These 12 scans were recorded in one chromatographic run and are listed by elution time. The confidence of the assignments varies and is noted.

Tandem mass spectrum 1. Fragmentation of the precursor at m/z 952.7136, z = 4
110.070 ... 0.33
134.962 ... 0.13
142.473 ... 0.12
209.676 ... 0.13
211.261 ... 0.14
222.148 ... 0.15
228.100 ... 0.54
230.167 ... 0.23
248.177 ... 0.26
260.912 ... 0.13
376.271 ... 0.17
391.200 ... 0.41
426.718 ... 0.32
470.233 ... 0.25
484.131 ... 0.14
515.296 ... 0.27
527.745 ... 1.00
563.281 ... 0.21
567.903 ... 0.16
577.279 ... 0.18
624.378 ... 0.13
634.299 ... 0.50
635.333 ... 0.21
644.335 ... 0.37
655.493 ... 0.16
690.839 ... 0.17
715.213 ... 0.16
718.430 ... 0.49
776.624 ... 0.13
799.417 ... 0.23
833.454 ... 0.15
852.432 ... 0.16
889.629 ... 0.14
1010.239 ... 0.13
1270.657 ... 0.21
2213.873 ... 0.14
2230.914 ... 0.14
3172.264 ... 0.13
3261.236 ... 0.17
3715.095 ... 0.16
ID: [+229.1629]-AVDEHASDVNLETGAELNDQTVGIHEN[+0.9840]GREK[+229.1629] via the M+1 peak, probability 85%
Fragment ions:
mz,ion
110.070,imm H
230.167,cleaved tag
376.271,y1
391.200,b5 2+
426.718,b6 2+
470.233,b7 2+
515.296,b3
527.745,b8 2+
577.279,b9 2+
634.299,b10 2+
635.333,y9 2+
644.335,b4
690.839,b11 2+
718.430,y4
799.417,y12 2+
833.454,y5
852.432,b6

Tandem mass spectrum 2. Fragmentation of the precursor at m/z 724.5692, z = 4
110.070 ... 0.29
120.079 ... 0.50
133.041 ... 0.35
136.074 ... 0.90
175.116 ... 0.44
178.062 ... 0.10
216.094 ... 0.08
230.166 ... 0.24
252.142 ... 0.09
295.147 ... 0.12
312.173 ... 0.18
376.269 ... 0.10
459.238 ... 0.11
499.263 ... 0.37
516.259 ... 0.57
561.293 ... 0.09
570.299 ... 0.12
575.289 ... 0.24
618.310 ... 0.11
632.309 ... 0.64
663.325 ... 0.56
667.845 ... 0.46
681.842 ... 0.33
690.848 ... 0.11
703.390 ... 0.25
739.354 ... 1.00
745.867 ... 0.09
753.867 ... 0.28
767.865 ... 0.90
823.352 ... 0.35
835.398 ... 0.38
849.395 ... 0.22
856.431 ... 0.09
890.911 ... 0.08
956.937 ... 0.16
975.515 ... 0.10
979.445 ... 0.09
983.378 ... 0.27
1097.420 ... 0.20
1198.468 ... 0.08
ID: [+229.1629]-GPDAFRFENVN[+0.9840]GYTNC[+57.0215]C[+57.0215]FGFHR, probability 99%
Fragment ions:
mz,ion
110.070,imm H
120.079,imm F
133.041,imm C(cam)
136.074,imm Y
175.116,y1
216.094,internal TN
230.166,cleaved tag
295.147,y2-NH3
312.173,y2
459.238,y3
499.263,b3
516.259,y4
570.299,b4
575.289,b8 2+
632.309,b9 2+
663.325,y5
681.842,b10 2+
739.354,b11 2+
767.865,b12 2+
823.352,y6
849.395,b13 2+
856.431,b6-NH3
890.911,b14-H2O 2+
956.937,b15 2+
983.378,y7
1097.420,y8
1198.468,y9

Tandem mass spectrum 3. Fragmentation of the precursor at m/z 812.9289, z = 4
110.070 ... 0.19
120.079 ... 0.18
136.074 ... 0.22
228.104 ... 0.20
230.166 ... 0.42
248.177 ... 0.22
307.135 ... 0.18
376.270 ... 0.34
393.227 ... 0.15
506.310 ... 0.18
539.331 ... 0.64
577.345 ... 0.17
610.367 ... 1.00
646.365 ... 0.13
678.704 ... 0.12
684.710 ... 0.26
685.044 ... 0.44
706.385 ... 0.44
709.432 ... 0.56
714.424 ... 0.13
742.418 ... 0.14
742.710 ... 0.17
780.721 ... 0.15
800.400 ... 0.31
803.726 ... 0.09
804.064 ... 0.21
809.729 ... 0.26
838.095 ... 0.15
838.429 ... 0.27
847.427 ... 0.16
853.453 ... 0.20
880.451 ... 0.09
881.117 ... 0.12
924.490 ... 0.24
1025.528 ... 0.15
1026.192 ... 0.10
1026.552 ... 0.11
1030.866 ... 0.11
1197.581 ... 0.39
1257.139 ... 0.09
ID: [+229.1629]-YLAEFATGN[+0.9840]DRK[+229.1629]EAAENSLVAYK[+229.1629], probability 85%; alternatively [+229.1629]-YLAEFATGNDRK[+229.1629]EAAEN[+0.9840]SLVAYK[+229.1629], probability 5%
Positional isomers that this scan does not fully resolve.
Fragment ions (top candidate):
mz,ion
120.079,imm F
136.074,imm Y
230.166,cleaved tag
376.270,y1
393.227,b1
506.310,b2
539.331,y2
577.345,b3
610.367,y3
646.365,y13 3+
684.710,y14 3+
685.044,y14 3+ 13C
706.385,b4
709.432,y4
742.710,b16 3+
780.721,b17 3+
809.729,b18 3+
847.427,b19 3+
853.453,b5
880.451,b20 3+
924.490,b6
1025.528,b7
1026.552,y14 2+
1197.581,b9

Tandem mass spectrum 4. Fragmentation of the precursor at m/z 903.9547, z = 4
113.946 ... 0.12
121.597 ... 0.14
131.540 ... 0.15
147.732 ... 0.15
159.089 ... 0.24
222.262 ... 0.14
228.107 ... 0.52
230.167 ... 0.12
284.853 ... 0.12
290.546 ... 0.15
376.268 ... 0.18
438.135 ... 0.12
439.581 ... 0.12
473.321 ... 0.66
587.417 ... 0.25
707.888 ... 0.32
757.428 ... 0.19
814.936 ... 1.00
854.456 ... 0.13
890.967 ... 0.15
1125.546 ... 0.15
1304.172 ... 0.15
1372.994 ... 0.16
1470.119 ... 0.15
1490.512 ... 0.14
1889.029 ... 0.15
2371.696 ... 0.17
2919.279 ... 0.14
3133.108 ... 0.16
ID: [+229.1629]-K[+229.1629]PESGPGTTTVDWTSADNVLDGASFM[+15.9949]PK[+229.1629] via the M+1 peak, probability 50%; alternatively [+229.1629]-K[+229.1629]PESGPGTTTVDWTSADN[+0.9840]VLDGASFM[+15.9949]PK[+229.1629], probability 5%
Deamidation and a 13C precursor both add about 1 Da.
Fragment ions (top candidate):
mz,ion
159.089,imm W
230.167,cleaved tag
376.268,y1
473.321,y2
587.417,b1
707.888,b10 2+
757.428,b11 2+
814.936,b12 2+
854.456,y5

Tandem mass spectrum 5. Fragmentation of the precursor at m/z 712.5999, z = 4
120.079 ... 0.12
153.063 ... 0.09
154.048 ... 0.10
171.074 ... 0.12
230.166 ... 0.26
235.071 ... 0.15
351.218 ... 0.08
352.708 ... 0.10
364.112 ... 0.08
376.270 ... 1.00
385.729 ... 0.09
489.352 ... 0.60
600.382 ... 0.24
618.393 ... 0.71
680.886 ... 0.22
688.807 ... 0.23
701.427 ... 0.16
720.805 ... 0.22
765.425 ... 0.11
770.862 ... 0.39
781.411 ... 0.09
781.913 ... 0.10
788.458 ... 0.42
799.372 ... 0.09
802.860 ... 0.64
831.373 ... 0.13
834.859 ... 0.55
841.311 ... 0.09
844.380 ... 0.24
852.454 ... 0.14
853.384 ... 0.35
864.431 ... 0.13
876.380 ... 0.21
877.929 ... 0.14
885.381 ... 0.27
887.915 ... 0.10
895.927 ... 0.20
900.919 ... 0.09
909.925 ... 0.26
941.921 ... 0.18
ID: [+229.1629]-DM[+31.9898]MSDLTRNDLDTLLSM[+15.9949]EIK[+229.1629], probability 45%; alternatively [+229.1629]-DMM[+31.9898]SDLTRNDLDTLLSM[+15.9949]EIK[+229.1629], probability 45%
Positional isomers that this scan does not fully resolve.
Fragment ions (top candidate):
mz,ion
230.166,cleaved tag
235.071,internal SM[+15.9949]
364.112,internal SM[+15.9949]E
376.270,y1
489.352,y2
600.382,y3-H2O
618.393,y3
701.427,y4-CH4SO
720.805,b10 2+
765.425,y4
788.458,y5-CH4SO
834.859,b12 2+
841.311,b5
852.454,y5
876.380,b13-H2O 2+
885.381,b13 2+
941.921,b14 2+

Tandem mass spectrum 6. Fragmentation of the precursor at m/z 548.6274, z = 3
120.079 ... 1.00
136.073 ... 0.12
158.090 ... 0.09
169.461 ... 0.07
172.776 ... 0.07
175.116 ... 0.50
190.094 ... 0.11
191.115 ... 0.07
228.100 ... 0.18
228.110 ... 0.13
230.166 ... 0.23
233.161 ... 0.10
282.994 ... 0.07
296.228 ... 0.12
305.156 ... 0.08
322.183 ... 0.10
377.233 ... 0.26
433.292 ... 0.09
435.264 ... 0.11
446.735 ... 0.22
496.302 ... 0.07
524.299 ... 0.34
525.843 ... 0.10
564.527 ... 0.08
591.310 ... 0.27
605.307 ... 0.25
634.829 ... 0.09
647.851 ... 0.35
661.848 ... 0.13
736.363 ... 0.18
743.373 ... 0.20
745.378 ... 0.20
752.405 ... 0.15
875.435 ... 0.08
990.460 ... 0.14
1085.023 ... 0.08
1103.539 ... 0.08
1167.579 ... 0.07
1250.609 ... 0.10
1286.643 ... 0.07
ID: [+229.1629]-FFIDRD[-18.0106]GFLFR, probability 45%; alternatively [+229.1629]-FFLDRD[-18.0106]GFLFR, probability 45%
I/L variants: identical fragment masses.
Fragment ions (top candidate):
mz,ion
120.079,imm F
158.090,y1-NH3
175.116,y1
230.166,cleaved tag
305.156,y2-NH3
322.183,y2
377.233,b1
435.264,y3
446.735,y7 2+
496.302,a2
524.299,b2
605.307,b8 2+
661.848,b9 2+
736.363,y6
752.405,b4
875.435,y7-NH3
990.460,y8-NH3
1103.539,y9-NH3
1250.609,y10-NH3

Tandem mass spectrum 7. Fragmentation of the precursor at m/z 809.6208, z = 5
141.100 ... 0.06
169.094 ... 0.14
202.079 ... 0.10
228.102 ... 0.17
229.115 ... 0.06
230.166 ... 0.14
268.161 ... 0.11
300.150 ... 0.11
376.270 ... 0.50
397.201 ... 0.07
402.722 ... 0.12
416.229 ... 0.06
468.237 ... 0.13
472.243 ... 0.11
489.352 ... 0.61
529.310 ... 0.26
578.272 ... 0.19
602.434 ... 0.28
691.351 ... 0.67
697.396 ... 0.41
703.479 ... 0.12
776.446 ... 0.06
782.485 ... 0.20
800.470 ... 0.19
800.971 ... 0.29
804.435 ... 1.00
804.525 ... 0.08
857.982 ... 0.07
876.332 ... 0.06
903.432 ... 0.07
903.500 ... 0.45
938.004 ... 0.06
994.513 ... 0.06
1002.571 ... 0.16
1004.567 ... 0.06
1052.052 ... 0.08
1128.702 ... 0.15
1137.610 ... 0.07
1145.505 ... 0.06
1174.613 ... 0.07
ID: [+229.1629]-C[+57.0215]STLLVVGDNSPAVEAVVEC[+57.0215]N[+0.9840]SRLDPINTTLLK[+229.1629], probability 95%
Fragment ions:
mz,ion
141.100,internal PA-CO
169.094,internal PA
202.079,internal NS
229.115,internal VE
230.166,cleaved tag
268.161,internal PAV
300.150,internal AVE
376.270,y1
397.201,internal PAVE
468.237,internal PAVEA
472.243,internal N[+0.9840]SRL
489.352,y2
578.272,b3
602.434,y3
691.351,b4
703.479,y4
800.470,y12 2+
800.971,y12 2+ 13C
804.435,b5
804.525,y5
857.982,y13 2+
903.500,b6
938.004,y14 2+
1002.571,b7
1052.052,y16 2+
1128.702,y8
1174.613,b9

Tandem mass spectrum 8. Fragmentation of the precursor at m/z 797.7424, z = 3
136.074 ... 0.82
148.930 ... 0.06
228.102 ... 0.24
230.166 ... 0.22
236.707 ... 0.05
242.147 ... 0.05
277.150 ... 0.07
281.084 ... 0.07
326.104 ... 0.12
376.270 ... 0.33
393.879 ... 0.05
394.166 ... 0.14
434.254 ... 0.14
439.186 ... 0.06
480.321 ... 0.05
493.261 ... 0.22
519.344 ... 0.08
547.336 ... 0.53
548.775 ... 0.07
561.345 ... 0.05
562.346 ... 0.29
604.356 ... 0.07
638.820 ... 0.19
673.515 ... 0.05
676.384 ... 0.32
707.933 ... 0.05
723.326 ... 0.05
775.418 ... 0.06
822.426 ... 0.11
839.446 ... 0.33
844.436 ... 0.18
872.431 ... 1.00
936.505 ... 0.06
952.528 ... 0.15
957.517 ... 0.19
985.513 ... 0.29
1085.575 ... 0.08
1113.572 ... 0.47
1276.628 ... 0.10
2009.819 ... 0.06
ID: [+229.1629]-FGIGD[-18.0106]GNLQYYLYNWK[+229.1629], probability 85%
Fragment ions:
mz,ion
136.074,imm Y
230.166,cleaved tag
242.147,internal LQ
277.150,internal YL
326.104,internal GD[-18.0106]GN
376.270,y1
434.254,b2
519.344,a3
547.336,b3
562.346,y2
604.356,b4
676.384,y3
822.426,y4-NH3
839.446,y4
844.436,a7
872.431,b7
952.528,y5
957.517,a8
985.513,b8
1085.575,a9
1113.572,b9
1276.628,b10

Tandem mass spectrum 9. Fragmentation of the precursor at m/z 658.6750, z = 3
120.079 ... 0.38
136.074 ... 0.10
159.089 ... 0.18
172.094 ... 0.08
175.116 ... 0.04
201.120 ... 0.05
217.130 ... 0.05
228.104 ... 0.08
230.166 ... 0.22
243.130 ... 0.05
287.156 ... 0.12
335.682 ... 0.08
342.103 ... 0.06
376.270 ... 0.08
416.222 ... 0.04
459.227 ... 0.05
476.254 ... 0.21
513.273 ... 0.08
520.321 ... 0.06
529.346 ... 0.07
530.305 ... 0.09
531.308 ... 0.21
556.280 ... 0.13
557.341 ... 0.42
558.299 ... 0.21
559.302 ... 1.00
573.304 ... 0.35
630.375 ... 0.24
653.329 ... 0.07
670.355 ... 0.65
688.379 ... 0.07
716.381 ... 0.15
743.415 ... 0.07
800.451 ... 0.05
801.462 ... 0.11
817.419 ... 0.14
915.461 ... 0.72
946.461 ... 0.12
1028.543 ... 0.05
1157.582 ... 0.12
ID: [+229.1629]-VK[+100.0160]WGDIEFPPPFGR, probability 90%
Fragment ions:
mz,ion
120.079,imm F
159.089,imm W
175.116,y1
230.166,cleaved tag
243.130,internal IE
287.156,y5 2+
335.682,y6 2+
459.227,y4-NH3
476.254,y4
529.346,a2
556.280,y5-NH3
557.341,b2
573.304,y5
653.329,y6-NH3
670.355,y6
743.415,b3
817.419,y7
915.461,b5
946.461,y8
1028.543,b6
1157.582,b7

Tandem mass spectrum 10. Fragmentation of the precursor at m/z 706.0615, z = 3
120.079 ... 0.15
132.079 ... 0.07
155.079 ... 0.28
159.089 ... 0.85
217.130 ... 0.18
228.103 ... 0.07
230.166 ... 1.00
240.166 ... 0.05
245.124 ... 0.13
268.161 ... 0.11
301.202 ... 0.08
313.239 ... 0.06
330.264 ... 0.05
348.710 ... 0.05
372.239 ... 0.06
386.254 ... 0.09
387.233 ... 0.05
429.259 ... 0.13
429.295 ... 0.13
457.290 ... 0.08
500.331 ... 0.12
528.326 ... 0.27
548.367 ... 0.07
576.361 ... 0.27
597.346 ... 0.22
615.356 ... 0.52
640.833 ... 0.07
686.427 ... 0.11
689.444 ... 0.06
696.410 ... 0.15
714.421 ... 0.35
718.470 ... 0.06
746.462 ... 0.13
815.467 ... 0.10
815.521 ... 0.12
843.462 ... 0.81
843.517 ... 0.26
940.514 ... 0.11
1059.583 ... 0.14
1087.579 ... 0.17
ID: not identified

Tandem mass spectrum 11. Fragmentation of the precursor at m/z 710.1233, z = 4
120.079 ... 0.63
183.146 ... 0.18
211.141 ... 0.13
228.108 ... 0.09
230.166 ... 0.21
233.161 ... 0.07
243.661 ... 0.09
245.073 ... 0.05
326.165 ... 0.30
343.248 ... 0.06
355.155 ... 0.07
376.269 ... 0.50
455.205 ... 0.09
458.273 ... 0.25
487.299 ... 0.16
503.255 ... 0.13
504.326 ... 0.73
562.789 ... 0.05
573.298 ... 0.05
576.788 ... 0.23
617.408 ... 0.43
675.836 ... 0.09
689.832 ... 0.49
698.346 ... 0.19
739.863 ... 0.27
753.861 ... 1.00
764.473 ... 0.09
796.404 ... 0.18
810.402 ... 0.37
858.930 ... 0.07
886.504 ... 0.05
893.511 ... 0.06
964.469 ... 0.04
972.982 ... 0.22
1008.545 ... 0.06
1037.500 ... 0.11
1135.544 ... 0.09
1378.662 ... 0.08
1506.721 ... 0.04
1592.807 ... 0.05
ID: [+229.1629]-IN[+0.9840]DRFEFPEQLPLDEFLQK[+229.1629], probability 99%
Fragment ions:
mz,ion
120.079,imm F
183.146,internal LP-CO
211.141,internal LP
230.166,cleaved tag
245.073,internal DE
326.165,internal PLD
343.248,b1
355.155,internal PEQ
376.269,y1
455.205,internal PLDE
458.273,b2
487.299,y2-NH3
503.255,b6 2+
504.326,y2
573.298,b3
576.788,b7 2+
617.408,y3
689.832,b9 2+
753.861,b10 2+
764.473,y4
810.402,b11 2+
858.930,b12 2+
893.511,y5
964.469,b14-NH3 2+
972.982,b14 2+
1008.545,y6
1037.500,b15 2+
1135.544,b7-NH3
1378.662,b9
1506.721,b10

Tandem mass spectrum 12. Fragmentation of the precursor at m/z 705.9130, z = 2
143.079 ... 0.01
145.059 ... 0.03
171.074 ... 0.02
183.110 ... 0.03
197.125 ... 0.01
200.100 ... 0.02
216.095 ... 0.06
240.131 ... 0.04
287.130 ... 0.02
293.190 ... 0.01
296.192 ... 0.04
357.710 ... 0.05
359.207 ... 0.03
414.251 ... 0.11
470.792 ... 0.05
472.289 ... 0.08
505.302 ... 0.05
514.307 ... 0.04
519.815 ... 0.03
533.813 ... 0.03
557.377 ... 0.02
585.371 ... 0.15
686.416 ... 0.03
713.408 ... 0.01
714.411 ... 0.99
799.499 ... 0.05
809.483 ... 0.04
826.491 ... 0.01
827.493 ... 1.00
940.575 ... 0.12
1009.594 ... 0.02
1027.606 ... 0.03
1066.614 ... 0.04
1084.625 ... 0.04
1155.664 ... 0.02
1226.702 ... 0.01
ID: unassigned

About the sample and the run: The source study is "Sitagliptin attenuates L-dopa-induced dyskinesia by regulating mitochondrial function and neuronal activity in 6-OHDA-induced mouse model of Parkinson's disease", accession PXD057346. Organism(s): Mus musculus. The study tests whether sitagliptin, an antidiabetic drug, reduces L-dopa-induced dyskinesia in a mouse model of Parkinson's disease made by unilateral 6-OHDA lesion. Lesioned mice received L-dopa with vehicle or with sitagliptin for 11 days, and striatal proteomes were compared by TMT 11-plex labelling with high-pH fractionation. Experimental condition: run type: fraction series; material: striatum; mixed conditions: vehicle + L-dopa and sitagliptin + L-dopa; fraction: fraction 03. Proteins were proteolysed with trypsin. MS/MS on Orbitrap Exploris 240, fragmentation by HCD.